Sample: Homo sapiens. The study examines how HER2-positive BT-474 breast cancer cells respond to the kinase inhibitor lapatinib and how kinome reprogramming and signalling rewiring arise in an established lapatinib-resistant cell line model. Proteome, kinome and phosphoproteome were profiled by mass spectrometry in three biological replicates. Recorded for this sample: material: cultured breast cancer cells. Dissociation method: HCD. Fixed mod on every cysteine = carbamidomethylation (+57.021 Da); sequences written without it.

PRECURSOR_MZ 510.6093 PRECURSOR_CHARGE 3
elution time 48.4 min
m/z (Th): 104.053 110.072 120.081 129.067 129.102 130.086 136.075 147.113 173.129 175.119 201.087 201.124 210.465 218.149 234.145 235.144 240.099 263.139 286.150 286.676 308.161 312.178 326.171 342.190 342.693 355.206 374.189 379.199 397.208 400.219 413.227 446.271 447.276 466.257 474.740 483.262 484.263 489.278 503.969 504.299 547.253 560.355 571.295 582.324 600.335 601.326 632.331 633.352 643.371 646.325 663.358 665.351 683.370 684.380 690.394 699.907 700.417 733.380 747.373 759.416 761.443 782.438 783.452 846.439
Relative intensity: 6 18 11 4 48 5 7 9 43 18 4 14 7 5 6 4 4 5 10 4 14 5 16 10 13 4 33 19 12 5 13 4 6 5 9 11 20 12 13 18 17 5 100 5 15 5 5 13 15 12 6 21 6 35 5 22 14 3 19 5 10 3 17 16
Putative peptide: SIKDGVM(ox)VLSATHR
Match probability: 99%
Modified residues: oxidation on M7 | Bonds covered: 9 of 13 | Protein: 5'-AMP-activated protein kinase subunit beta-1 (PRKAB1, Q9Y478) | Measured neutral mass: 1528.806 Da
Marked peaks: 175.119 y1, 312.178 y2, 413.227 y3, 484.263 y4, 571.295 y5, 286.150 y5++, 684.380 y6, 342.693 y6++, 783.452 y7, 665.351 y12++, 201.124 b2, 600.335 b6, 747.373 b7, 374.189 b7++, 846.439 b8, 466.257 y4-H2O, 633.352 y12-CH4SO++, 582.324 b6-H2O, 683.370 b7-CH4SO, 782.438 b8-CH4SO, 173.129 a2, 489.278 parent-CH4SO+++, 400.219 int(KDGV), 104.053 immonium M, 110.072 immonium H